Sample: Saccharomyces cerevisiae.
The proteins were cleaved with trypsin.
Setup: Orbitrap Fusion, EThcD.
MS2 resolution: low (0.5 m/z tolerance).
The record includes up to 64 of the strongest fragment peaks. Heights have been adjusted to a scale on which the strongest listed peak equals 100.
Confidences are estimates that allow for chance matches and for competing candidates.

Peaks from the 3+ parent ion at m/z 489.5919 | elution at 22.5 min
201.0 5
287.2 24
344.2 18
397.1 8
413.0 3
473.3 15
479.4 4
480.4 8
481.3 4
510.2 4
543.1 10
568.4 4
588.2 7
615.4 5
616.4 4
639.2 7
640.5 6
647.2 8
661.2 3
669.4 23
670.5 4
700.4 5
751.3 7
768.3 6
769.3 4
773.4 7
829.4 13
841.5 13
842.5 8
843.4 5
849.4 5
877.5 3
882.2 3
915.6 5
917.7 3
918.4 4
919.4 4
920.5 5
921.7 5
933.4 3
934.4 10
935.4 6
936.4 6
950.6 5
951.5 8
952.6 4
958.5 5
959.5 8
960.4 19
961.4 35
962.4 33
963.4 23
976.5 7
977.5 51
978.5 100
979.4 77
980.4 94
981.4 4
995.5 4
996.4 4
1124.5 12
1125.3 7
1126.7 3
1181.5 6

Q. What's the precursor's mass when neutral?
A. In daltons, 1465.754, from (m/z − 1.00728) × 3.

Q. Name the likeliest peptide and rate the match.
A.
* RIGELNEEIHEK [99%]

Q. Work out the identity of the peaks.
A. [(287.2, "c2"), (344.2, "c3"), (473.3, "c4"), (510.2, "z4"), (669.4, "c11^2"), (700.4, "c6"), (768.3, "z6"), (829.4, "c7"), (958.5, "c8"), (995.5, "z8"), (1124.5, "z9")]

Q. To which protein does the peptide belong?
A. Phosphate metabolism protein 7 (PHM7, Q12252), residues 306 to 317.

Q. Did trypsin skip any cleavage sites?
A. 1 skipped, after R1.